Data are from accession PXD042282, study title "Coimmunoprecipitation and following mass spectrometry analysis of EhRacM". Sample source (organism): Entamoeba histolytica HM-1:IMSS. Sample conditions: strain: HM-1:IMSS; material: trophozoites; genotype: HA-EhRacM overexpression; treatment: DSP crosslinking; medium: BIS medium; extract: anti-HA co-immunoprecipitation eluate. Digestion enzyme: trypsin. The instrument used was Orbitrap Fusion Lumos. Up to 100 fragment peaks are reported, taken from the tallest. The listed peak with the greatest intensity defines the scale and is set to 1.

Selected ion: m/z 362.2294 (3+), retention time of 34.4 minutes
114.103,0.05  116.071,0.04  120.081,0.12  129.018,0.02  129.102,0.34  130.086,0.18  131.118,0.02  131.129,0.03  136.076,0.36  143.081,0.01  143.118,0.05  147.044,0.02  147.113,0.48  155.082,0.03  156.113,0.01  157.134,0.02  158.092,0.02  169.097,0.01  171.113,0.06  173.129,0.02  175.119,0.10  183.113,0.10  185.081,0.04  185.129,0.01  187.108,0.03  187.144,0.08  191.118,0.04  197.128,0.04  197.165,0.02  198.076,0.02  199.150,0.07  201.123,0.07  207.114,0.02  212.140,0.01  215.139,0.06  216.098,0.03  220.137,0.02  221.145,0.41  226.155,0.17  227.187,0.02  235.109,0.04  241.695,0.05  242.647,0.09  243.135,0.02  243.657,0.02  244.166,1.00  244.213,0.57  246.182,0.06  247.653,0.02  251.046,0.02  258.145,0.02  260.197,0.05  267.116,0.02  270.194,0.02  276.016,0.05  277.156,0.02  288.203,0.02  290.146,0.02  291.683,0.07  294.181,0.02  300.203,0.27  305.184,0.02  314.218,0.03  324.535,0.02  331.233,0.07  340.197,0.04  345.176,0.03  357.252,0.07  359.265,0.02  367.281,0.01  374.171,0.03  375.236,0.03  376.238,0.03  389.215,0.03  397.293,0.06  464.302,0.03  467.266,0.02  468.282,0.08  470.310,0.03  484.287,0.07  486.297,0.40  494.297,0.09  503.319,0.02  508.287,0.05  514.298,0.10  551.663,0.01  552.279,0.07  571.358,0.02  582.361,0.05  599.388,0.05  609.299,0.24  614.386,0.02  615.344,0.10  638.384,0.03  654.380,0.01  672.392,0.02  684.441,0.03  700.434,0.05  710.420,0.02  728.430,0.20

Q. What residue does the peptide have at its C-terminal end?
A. That is lysine (K).

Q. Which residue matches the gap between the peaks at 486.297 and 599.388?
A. The gap comes to 113.091. The residue that fits is leucine or isoleucine (L/I), residue mass 113.084.

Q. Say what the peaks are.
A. 147.113 y1 +K; 244.166 y2 +P; 243.657 y4^2 +KN; 300.203 y5^2 +L; 700.434 y6 +T; 324.535 y9^3 +ASL; 185.129 b2 +IA; 486.297 b5 +SLT; 599.388 b6 +L; 129.102 y1-18; 130.086 y1-17; 226.155 y2-18; 340.197 y3-18; 582.361 y5-17; 291.683 y5-17^2; 468.282 b5-18; 157.134 a2

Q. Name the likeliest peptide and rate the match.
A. IASLTLKNPK
Estimated confidence: very high